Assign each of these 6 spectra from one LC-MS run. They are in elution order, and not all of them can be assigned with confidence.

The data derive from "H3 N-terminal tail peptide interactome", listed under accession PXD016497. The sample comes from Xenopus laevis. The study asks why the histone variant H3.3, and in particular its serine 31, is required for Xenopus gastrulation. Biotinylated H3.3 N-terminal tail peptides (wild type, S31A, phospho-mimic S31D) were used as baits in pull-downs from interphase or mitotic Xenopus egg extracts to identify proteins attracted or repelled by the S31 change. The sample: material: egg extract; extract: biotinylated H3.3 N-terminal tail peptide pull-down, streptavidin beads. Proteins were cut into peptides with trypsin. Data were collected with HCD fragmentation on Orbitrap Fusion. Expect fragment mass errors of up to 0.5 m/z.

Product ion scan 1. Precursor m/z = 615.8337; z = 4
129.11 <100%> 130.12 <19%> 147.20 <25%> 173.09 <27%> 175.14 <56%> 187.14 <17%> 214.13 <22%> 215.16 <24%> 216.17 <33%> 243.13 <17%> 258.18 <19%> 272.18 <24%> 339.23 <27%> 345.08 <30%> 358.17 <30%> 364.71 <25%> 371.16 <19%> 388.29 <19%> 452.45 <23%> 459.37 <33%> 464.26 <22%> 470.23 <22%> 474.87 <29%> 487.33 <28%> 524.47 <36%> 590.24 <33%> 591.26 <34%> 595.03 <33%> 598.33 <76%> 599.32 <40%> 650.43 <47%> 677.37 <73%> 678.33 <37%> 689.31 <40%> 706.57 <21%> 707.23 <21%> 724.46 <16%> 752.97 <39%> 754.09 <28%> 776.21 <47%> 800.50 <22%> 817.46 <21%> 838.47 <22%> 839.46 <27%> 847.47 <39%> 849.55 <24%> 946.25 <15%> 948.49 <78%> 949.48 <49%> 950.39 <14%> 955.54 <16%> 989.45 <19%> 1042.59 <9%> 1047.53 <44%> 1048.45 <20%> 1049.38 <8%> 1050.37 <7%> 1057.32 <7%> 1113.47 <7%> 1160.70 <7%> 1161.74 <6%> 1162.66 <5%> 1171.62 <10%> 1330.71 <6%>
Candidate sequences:
#1 SKKPSSGPSVSEQIVTAVSASKER with an M+1 precursor 98%
Calculated mass: 2458.3027 Da
Bond coverage: 12 of 23
Precursor neutral mass: 2459.306 Da (M+1 peak)
Ion assignments: [(173.09, "b3++"), (175.14, "y1"), (216.17, "b2"), (339.23, "y6++"), (474.87, "y9++"), (524.47, "y10++"), (590.24, "y5"), (595.03, "b18+++"), (598.33, "b6-NH3"), (650.43, "b13++"), (677.37, "y6"), (678.33, "y6 iso1"), (707.23, "b14++"), (752.97, "y14++"), (838.47, "b9-H2O"), (839.46, "b9-NH3"), (847.47, "y8"), (948.49, "y9"), (949.48, "y9 iso1"), (955.54, "b10"), (1042.59, "b11"), (1047.53, "y10"), (1048.45, "y10 iso1"), (1113.47, "y22-H2O++"), (1160.70, "y11"), (1161.74, "y11 iso1"), (1171.62, "b12")]

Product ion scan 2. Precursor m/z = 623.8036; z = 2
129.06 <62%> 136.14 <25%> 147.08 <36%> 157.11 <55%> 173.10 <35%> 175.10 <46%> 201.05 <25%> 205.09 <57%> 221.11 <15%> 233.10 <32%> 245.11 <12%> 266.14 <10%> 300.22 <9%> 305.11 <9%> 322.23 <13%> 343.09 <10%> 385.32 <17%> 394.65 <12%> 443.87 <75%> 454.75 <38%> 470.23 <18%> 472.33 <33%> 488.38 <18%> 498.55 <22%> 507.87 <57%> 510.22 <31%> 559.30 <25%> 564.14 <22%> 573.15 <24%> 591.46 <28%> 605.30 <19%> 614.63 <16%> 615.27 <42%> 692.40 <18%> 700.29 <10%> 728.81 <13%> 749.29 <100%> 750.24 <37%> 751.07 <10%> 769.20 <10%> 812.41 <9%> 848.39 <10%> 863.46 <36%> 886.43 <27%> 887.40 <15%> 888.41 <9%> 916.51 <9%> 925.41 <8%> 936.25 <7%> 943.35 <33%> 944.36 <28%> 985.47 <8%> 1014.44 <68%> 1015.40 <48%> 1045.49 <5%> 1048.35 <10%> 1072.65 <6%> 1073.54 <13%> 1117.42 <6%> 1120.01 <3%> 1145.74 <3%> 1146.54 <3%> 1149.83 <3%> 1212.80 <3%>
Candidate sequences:
#1 TMAGHGEQLFR 99%
Calculated mass: 1245.5924 Da
Error: +0.2 ppm
Bond coverage: 9 of 10
Precursor neutral mass: 1245.593 Da
Cleavage: one end was not made by the enzyme
Ion assignments: [(157.11, "y1-H2O"), (175.10, "y1"), (205.09, "a2"), (233.10, "b2"), (305.11, "y2-NH3"), (322.23, "y2"), (343.09, "b4-H2O"), (443.87, "y7++"), (472.33, "y8++"), (507.87, "y9++"), (573.15, "y10++"), (614.63, "p-H2O++"), (692.40, "y5"), (749.29, "y6"), (750.24, "y6 iso1"), (812.41, "b8"), (886.43, "y7"), (887.40, "y7 iso1"), (925.41, "b9"), (943.35, "y8"), (1014.44, "y9"), (1015.40, "y9 iso1")]

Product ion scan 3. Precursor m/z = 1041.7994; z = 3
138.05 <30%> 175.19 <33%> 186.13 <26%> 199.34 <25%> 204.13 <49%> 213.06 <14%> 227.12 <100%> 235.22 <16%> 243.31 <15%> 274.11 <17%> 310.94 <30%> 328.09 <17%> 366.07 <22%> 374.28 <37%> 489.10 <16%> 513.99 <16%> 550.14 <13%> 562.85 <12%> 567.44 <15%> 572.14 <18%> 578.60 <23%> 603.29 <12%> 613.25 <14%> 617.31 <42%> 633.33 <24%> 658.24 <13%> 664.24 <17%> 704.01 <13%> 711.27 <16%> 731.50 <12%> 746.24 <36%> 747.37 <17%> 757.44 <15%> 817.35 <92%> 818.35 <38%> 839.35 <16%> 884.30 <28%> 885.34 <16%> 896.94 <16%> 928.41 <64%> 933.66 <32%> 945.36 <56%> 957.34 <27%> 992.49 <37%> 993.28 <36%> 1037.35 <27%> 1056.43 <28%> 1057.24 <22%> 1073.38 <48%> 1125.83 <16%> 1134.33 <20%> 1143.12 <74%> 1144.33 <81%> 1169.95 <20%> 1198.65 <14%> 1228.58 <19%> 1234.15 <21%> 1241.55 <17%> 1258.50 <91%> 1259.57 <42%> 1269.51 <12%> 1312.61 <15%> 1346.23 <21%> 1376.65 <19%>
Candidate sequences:
#1 LLVSM[Oxidation]C[Trioxidation]QGNRDENQNVNAQQAEQDAQR 85%
Calculated mass: 3122.3742 Da
Error: +0.7 ppm
Bond coverage: 14 of 26
Precursor neutral mass: 3122.376 Da
Ion assignments: [(175.19, "y1"), (227.12, "b2"), (374.28, "y3"), (489.10, "y4"), (617.31, "y5"), (711.27, "b6"), (746.24, "y6"), (747.37, "y6 iso1"), (817.35, "y7"), (818.35, "y7 iso1"), (839.35, "b7"), (884.30, "b15++"), (933.66, "b16++ or y24+++"), (945.36, "y8"), (1056.43, "y9-NH3"), (1057.24, "y9-NH3 iso1"), (1073.38, "y9"), (1143.12, "y20++"), (1144.33, "y10"), (1241.55, "y11-NH3"), (1258.50, "y11"), (1259.57, "y11 iso1")]

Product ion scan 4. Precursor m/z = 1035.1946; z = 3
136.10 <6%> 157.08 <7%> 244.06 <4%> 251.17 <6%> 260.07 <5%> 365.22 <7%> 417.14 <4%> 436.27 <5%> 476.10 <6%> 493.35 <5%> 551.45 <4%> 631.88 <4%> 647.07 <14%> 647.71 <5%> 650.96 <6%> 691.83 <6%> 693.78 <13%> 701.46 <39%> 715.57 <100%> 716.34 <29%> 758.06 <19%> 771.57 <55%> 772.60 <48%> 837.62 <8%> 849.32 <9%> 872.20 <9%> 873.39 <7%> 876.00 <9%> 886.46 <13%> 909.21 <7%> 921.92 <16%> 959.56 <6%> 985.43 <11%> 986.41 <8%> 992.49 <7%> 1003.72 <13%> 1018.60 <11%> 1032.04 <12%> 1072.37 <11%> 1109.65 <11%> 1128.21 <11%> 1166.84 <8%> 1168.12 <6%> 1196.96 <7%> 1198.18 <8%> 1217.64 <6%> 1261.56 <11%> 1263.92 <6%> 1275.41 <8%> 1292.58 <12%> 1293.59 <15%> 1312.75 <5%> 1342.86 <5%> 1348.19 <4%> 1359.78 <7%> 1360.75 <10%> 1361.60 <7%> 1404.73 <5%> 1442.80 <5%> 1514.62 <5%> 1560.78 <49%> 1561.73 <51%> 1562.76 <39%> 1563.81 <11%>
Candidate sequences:
#1 HLRAQ[Deamidated]EIAMQNHLPCVYLVDSGGANLPR 45%
#2 HLRAQEIAMQN[Deamidated]HLPCVYLVDSGGANLPR 25%
#3 HLRAQEIAMQ[Deamidated]NHLPCVYLVDSGGANLPR 15%
The peaks do not settle the modification site.
Precursor neutral mass: 3102.562 Da
Ion assignments, assuming the first: [(136.10, "Y immonium"), (157.08, "y1-H2O"), (251.17, "b2"), (493.35, "y10++"), (715.57, "b12++"), (771.57, "y8"), (837.62, "y16++"), (849.32, "b7"), (872.20, "b15++"), (886.46, "y9"), (921.92, "b16++"), (985.43, "y10"), (986.41, "y10 iso1"), (1003.72, "b17++"), (1109.65, "b19++"), (1128.21, "y21++"), (1261.56, "y12"), (1293.59, "b11"), (1360.75, "y13"), (1361.60, "y13 iso1"), (1560.78, "y15"), (1561.73, "y15 iso1")]

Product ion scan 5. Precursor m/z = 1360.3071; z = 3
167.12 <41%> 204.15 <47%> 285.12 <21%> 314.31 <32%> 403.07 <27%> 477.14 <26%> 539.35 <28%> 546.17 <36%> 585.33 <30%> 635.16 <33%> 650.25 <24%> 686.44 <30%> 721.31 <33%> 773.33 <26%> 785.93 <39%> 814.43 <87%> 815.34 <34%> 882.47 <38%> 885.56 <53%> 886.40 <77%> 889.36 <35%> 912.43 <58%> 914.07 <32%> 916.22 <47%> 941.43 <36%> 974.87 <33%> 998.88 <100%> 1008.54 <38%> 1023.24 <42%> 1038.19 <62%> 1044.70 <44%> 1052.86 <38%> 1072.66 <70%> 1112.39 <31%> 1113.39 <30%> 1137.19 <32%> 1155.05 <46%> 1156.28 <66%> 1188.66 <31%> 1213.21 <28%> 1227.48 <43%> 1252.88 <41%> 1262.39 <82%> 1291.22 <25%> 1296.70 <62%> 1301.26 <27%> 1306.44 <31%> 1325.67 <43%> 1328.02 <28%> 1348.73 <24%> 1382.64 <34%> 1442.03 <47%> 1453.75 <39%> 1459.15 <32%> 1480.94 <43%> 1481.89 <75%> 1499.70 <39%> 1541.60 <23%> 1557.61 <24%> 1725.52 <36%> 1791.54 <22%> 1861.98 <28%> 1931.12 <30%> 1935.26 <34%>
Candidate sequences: unassigned
Precursor neutral mass: 4077.899 Da

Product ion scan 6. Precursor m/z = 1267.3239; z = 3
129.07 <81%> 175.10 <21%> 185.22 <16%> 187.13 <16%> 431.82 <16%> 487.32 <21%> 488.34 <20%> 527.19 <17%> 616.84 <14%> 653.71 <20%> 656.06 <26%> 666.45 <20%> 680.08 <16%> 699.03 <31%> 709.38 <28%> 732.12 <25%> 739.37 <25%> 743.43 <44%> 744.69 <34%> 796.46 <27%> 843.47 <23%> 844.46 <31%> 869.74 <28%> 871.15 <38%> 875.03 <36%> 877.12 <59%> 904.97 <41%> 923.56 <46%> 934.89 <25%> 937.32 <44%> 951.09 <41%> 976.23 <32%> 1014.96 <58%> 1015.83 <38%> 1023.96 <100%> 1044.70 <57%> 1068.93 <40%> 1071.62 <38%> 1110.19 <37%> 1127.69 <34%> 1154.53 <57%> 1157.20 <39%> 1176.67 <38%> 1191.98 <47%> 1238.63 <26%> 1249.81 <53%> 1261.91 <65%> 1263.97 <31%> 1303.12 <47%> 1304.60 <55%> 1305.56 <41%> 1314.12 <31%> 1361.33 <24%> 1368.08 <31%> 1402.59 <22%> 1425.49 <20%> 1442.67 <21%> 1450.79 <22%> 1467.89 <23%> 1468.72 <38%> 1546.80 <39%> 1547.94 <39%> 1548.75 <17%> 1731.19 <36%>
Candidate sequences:
#1 IVKPN[Deamidated]GEKPDEFESGISQALLELEMNSDLKAQLR 70%
#2 IVKPNGEKPDEFESGISQALLELEMNSDLKAQLR with an M+1 precursor 5%
Deamidation and a 13C precursor both add about 1 Da.
Precursor neutral mass: 3798.950 Da
Ion assignments, assuming the first: [(175.10, "y1"), (185.22, "a2"), (487.32, "y4"), (709.38, "y12++"), (739.37, "b7"), (843.47, "y7"), (1014.96, "b19++"), (1044.70, "y9"), (1127.69, "b21++"), (1191.98, "b22++"), (1304.60, "y11"), (1305.56, "y11 iso1"), (1361.33, "y24++"), (1546.80, "y13"), (1547.94, "y13 iso1")]